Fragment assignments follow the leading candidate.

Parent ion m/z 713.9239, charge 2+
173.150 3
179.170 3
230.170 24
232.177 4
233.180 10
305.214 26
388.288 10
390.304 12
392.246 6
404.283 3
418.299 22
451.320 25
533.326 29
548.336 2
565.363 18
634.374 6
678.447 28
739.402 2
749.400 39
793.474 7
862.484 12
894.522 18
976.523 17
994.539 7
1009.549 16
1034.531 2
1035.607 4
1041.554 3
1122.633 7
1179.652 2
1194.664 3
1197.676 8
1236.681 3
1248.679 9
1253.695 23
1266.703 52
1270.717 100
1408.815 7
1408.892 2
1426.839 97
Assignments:
prec 1426.839
b4 749.400
b2 533.326
y3 678.447
tag ion 305.214
y1 451.320
b1 418.299
y2 565.363
y5 894.522
b6 976.523
y6 1009.549
a1 390.304
b5 862.484
y4 793.474
b3 634.374
y2-NH3 548.336
Hits:
* (tmtpro)-IDTDLNK(tmtpro) [99%]
Modified residues: a TMTpro tag on the N-terminus and a TMTpro tag on K7
Precursor mass error: +0.6 ppm
Matched intensity: 56%
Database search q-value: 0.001
Protein: Succinate dehydrogenase [ubiquinone] iron-sulfur subunit, mitochondrial (SDHB, A0A9F2R9W7)
Protein positions: 47-53
Species: Python bivittatus
Precursor neutral mass: 1425.833 Da

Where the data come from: Sample organism: Python bivittatus. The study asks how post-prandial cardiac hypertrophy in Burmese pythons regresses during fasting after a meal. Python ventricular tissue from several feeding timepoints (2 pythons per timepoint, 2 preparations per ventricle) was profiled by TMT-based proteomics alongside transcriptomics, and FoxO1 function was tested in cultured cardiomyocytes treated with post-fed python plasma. Recorded for this sample: material: heart ventricle tissue; mixed: pooled feeding timepoints (TMT multiplex). The protease here was trypsin. Mass spectrometer: Q Exactive HF-X. Fragment peaks have been charge-reduced to 1+ wherever their charge could be determined.